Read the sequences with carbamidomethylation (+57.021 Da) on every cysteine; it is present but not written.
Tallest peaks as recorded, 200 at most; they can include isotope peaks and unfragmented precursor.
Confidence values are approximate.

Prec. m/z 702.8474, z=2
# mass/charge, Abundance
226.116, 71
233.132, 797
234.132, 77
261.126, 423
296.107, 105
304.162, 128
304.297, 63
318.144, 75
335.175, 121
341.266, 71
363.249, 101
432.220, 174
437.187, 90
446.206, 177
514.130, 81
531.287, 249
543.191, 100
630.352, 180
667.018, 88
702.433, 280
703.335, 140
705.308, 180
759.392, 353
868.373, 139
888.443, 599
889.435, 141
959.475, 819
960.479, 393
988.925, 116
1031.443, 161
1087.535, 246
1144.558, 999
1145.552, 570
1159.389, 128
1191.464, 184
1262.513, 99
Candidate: M(ox)LGQAEEVVQER
Estimated probability: 0.99
Mods: oxidation on M1; Molecular formula: C57H97N17O22S; Calculated mass: 1403.6715 Da; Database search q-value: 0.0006; Organism: Homo sapiens; Precursor neutral mass: 1403.680 Da; Cleavage: one end was not made by the enzyme; Residues the ladder does not order: M1-L2, E11-R12
What each peak is: y2 = 304.16; y3 = 432.22; y4 = 531.29; y5 = 630.35; y6 = 759.39; y7 = 888.44; y8 = 959.48; y9 = 1087.54; y10 = 1144.56; b2 = 261.13; b3 = 318.14; b4 = 446.21; a2 = 233.13; a2 isotope = 234.13; y8 isotope = 960.48; y10 isotope = 1145.55

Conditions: organism=Homo sapiens. HEK293T cells stably expressing HER2, HA-tagged CB2R, or both, and wild-type cells, were used in co-immunoprecipitation proteomics to find proteins that interact with each receptor alone or with the HER2-CB2R heterodimer. The work belongs to a study of how CB2R loss drives trastuzumab resistance in HER2+ breast cancer. Sample conditions: strain: HEK293T; material: cells; genotype: HER2 and HA-CB2R overexpression. Proteolysis: trypsin. The instrument in this experiment was Q Exactive; ions were fragmented by HCD.